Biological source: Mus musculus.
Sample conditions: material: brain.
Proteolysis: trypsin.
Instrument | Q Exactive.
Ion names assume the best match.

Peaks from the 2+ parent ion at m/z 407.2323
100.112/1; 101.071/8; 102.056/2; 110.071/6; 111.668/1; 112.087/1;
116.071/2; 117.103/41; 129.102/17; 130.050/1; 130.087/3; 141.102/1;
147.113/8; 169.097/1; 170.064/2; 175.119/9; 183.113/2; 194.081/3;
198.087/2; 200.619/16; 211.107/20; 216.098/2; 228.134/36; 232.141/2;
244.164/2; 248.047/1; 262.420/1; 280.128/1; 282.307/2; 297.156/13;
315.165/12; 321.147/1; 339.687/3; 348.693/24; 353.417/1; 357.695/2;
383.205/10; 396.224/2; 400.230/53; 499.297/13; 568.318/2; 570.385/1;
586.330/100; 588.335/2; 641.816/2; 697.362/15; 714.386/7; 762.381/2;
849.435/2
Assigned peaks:
175.119 y1 +R
232.141 y2 +G
400.230 y4 +PA
200.619 y4^2
499.297 y5 +V
586.330 y6 +S
714.386 y7 +Q
357.695 y7^2
228.134 b2 +VQ
315.165 b3 +S
383.205 y4-NH3
568.318 y6-H2O
697.362 y7-NH3
348.693 y7-H2O^2
211.107 b2-NH3
297.156 b3-H2O
396.224 b4-H2O
141.102 int PA-CO
169.097 int PA
198.087 int QS-H2O
216.098 int QS
101.071 Imm-Q
112.087 Imm-R-NH3
Proposed sequence: VQSVPAGR [almost certain]
Modified residues: none
Monoisotopic mass: 812.4505 Da
Explained intensity: 76%
Bonds covered: 6 of 7
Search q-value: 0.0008
Taxon: Mus musculus
Observed mass: 812.450 Da
Peptide ends: one end was not made by the enzyme
Order taken from the database: P5-A6